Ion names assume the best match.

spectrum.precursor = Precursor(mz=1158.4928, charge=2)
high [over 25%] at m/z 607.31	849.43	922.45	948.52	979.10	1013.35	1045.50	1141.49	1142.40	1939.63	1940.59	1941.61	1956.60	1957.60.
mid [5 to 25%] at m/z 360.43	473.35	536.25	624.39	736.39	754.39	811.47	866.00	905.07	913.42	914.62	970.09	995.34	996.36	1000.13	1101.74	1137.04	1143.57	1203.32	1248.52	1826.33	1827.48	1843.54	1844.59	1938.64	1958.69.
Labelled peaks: y4 at 473.35 | y10 at 1203.32 | b6 at 754.39 | b8 +DM at 1000.13 | b15 at 1843.54 | b15^2+ at 922.45 | b16 +I at 1956.60 | b16^2+ at 979.10 | b5-NH3 at 624.39 | b6-H2O at 736.39 | b16-H2O at 1938.64 | b15 isotope at 1844.59 | b16 isotope at 1957.60
Call: QPHDYIDMIDDEELEIPDE
Confidence: 90%
Molecular formula: C99H146N22O40S
Theoretical neutral mass: 2314.9787 Da
Precursor mass error: -3.3 ppm
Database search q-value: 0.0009
Protein: Large ribosomal subunit protein uL11 (BEMITA_LOCUS6967, A0A9P0ACR6)
Neutral mass: 2314.971 Da
Order not shown by the fragments: Q1-I6, D7-M8, D10-E15, P17-E19

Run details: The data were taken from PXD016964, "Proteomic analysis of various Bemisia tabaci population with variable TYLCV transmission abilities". This one is from Bemisia tabaci. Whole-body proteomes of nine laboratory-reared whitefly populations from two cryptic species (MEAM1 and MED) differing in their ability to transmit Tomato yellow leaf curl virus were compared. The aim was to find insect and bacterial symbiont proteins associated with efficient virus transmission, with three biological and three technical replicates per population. Sample conditions: material: whole adult insects; medium: cotton seedlings. The peptides come from proteins digested with trypsin. Note that the instrument was LTQ Orbitrap Velos. Fragment m/z values are accurate only to about 0.5.